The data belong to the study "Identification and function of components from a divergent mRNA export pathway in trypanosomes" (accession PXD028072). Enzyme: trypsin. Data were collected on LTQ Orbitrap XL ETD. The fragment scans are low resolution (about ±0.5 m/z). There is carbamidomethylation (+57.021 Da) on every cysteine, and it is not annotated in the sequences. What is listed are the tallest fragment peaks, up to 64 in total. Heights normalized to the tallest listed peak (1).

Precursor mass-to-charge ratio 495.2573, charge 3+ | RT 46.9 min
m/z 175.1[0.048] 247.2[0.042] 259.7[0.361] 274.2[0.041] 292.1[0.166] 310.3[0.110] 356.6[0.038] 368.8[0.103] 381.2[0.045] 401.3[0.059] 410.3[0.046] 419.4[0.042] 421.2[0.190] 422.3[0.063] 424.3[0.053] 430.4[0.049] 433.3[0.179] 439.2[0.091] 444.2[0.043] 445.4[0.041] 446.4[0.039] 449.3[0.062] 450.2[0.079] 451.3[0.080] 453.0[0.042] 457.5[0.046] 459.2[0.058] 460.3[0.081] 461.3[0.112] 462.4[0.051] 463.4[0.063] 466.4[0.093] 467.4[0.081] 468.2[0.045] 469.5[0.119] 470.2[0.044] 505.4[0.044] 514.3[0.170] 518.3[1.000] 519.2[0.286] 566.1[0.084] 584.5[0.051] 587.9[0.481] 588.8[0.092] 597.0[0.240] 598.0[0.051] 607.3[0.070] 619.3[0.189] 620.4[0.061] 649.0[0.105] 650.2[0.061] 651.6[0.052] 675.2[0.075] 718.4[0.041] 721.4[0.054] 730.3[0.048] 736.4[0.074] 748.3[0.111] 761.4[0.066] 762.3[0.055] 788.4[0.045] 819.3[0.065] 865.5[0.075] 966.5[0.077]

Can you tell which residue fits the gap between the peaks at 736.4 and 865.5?
The residue mass of glutamate (E) is 129.0, which matches the gap of 129.1.

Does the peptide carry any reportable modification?
No, nothing to report.

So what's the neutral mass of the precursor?
A neutral mass of 1482.750 Da follows from (m/z − 1.00728) × 3.

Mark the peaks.
y1 at 175.1, y4(2+) at 259.7, y2 at 274.2, b2 at 292.1, y5(2+) at 310.3, b6(2+) at 368.8, y3 at 421.2, b7(2+) at 433.3, b3 or y7(2+) at 439.2, y9-H2O(2+) at 514.3, y4 at 518.3, y10-H2O(2+) at 587.9, y10(2+) or b10-H2O(2+) at 597.0, b5 at 607.3, y5 at 619.3, y5 iso1 at 620.4, y6-H2O at 730.3, b6 at 736.4, y6 at 748.3, b7 at 865.5, b8 at 966.5

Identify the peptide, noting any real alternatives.
YKFPAEETPFVR (confidence 99%)

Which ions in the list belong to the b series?
b2, b5, b6, b7 and b8.

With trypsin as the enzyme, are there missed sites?
The number of missed sites is 1: after K2.